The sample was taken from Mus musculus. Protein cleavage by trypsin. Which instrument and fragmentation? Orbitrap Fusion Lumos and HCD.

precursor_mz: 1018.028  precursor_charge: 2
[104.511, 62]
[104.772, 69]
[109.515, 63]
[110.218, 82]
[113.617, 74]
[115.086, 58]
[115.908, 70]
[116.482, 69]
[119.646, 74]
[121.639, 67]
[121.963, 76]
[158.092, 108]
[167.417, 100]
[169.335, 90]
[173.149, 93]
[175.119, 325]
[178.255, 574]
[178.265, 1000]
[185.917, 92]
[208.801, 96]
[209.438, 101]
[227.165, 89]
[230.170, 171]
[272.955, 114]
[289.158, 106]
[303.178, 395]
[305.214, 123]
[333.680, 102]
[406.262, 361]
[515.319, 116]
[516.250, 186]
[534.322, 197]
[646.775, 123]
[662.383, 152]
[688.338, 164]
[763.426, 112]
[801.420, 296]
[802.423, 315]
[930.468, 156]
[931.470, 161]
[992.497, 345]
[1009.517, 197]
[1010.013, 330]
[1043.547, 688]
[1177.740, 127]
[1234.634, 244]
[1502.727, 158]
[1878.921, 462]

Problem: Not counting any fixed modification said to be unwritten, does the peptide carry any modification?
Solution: Yes, the peptide carries a TMTpro tag on the N-terminus.

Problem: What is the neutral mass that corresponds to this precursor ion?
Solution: 2034.041 Da, i.e. (m/z − 1.00728) × 2.

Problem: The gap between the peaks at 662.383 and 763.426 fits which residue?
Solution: The gap amounts to 101.043; the matching residue is threonine (T) at residue mass 101.048.

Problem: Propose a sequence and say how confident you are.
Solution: (+304.21)-TQQTNDIELQQEQR, very high

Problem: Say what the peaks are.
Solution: 158.092 y1-NH3, 175.119 y1, 303.178 y2, 305.214 tag ion, 406.262 b1, 534.322 b2, 662.383 b3, 688.338 y5, 763.426 b4, 801.420 y6, 930.468 y7, 931.470 y7 isotope, 992.497 b6, 1009.517 prec-NH3++, 1010.013 prec-NH3++ isotope, 1043.547 y8, 1234.634 b8